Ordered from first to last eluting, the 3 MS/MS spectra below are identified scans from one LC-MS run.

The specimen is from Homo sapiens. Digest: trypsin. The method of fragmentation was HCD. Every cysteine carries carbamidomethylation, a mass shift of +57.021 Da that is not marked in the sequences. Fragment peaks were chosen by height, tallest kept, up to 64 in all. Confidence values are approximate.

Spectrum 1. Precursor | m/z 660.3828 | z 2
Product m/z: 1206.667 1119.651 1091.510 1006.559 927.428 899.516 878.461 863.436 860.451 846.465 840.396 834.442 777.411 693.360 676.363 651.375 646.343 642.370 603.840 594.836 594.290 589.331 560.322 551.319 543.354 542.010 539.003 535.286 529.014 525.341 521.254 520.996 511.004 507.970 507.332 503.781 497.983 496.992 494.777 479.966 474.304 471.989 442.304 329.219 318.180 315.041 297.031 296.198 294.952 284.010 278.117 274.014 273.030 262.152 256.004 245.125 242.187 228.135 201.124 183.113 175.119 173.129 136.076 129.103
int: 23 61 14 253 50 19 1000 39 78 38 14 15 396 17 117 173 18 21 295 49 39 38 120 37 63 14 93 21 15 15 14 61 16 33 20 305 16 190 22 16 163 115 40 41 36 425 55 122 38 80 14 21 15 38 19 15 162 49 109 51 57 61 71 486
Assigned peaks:
m/z 175.119: y1 +R
m/z 262.152: y2 +S
m/z 474.304: y4 +LV
m/z 589.331: y5 +D
m/z 676.363: y6 +S
m/z 777.411: y7 +T
m/z 878.461: y8 +T
m/z 1006.559: y9 +K
m/z 503.781: y9++
m/z 1119.651: y10 +L
m/z 560.322: y10++
m/z 1206.667: y11 +S
m/z 603.840: y11++
m/z 201.124: b2 +IS
m/z 442.304: b4 +LK
m/z 543.354: b5 +T
m/z 846.465: b8 +TSD
m/z 245.125: y2-NH3
m/z 860.451: y8-H2O
m/z 494.777: y9-H2O++
m/z 551.319: y10-H2O++
m/z 594.836: y11-H2O++
m/z 183.113: b2-H2O
m/z 296.198: b3-H2O
m/z 525.341: b5-H2O
m/z 173.129: a2
m/z 651.375: parent-H2O++
m/z 242.187: int(LK)
m/z 329.219: int(SLK)
Top candidate: ISLKTTSDLVSR
Certainty: 99%
Not ruled out: nothing close
PTMs: none
Elemental formula: C56H102N16O20
Share of listed intensity explained: 64%
Neutral mass: 1318.751 Da

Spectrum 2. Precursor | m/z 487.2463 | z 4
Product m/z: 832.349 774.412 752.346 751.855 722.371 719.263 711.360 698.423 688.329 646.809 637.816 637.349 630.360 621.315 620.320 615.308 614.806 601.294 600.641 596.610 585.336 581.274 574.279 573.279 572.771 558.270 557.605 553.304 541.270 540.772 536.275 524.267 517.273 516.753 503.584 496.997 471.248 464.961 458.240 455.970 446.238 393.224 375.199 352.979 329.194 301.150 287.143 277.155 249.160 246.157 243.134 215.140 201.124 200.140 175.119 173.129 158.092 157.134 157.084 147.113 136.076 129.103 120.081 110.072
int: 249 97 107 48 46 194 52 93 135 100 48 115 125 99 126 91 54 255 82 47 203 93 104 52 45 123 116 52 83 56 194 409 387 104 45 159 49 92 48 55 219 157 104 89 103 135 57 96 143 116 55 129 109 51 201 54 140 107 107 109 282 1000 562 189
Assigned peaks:
m/z 175.119: y1 +R
m/z 393.224: y3 +AF
m/z 524.267: y4 +M
m/z 637.349: y5 +L
m/z 774.412: y6 +H
m/z 573.279: y9++ +SHM[Oxidation]
m/z 646.809: y10++ +F
m/z 557.605: y13+++ +YSK
m/z 158.092: y1-NH3
m/z 620.320: y5-NH3
m/z 541.270: y9-CH4SO++
m/z 614.806: y10-CH4SO++
m/z 471.248: parent-CH4SO++++
m/z 110.072: Imm-H
m/z 120.081: Imm-F
m/z 136.076: Imm-Y
Top candidate: FKYSKFSHM[Oxidation]HLMAFR
Certainty: 99%
Not ruled out: nothing close
PTMs: oxidation on M9
Elemental formula: C91H132N24O20S2
Share of listed intensity explained: 31%
Neutral mass: 1944.956 Da

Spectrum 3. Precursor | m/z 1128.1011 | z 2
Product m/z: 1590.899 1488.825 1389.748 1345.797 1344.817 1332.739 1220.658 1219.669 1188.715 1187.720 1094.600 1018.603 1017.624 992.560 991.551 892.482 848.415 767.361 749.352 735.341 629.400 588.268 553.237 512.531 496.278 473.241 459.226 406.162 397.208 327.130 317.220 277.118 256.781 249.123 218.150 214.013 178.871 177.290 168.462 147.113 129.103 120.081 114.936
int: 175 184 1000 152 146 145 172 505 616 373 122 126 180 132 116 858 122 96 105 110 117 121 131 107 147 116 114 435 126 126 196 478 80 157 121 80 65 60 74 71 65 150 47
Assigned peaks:
m/z 147.113: y1 +K
m/z 496.278: y4 +SVY
m/z 892.482: y8
m/z 991.551: y9 +V
m/z 1219.669: y11 +DI
m/z 1332.739: y12 +I
m/z 1389.748: y13 +G
m/z 1488.825: y14 +V
m/z 277.118: b2 +FE
m/z 406.162: b3 +E
m/z 553.237: b4 +F
m/z 767.361: b6 +LT
m/z 129.103: y1-H2O
m/z 749.352: b6-H2O
m/z 848.415: b7-H2O
m/z 249.123: a2
m/z 397.208: int(PAVE)
m/z 120.081: Imm-F
m/z 992.560: y9 iso1
Top candidate: FEEFLTVGIDIVPAVESVYK
Certainty: 98%
Not ruled out: nothing close
PTMs: none
Elemental formula: C107H163N21O32
Share of listed intensity explained: 58%
Neutral mass: 2254.188 Da